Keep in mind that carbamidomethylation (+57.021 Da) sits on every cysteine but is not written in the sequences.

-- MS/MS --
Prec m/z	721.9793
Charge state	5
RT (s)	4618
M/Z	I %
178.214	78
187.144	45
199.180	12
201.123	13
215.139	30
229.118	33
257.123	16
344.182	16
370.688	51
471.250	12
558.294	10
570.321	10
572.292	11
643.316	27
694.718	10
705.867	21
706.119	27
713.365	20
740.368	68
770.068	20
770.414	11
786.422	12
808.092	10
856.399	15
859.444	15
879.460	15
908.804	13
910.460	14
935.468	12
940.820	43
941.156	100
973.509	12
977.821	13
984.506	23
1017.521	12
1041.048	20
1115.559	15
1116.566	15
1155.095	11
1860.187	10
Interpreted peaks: 643.316 y5, 740.368 y6, 370.688 y6++, 879.460 y22+++, 940.820 y24+++, 215.139 b2, 786.422 b7, 694.718 b19+++, 187.144 a2, 344.182 int TLE, 941.156 y24+++ iso1
Possible peptides:
1) TITLEVEPSDTIENVKAKIQDK(gg)EGIPPDQQR [very low]
2) TITLEVEPSDTIENVKAK(gg)IQDKEGIPPDQQR [very low]
3) TITLEVEPSDTIENVK(gg)AKIQDKEGIPPDQQR [very low]
Measured neutral mass: 3604.860 Da

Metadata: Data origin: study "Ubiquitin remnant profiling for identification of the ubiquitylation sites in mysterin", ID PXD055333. Taxon: Homo sapiens. Proteins were digested with trypsin. Instrument: Orbitrap Fusion Lumos; fragmentation: HCD.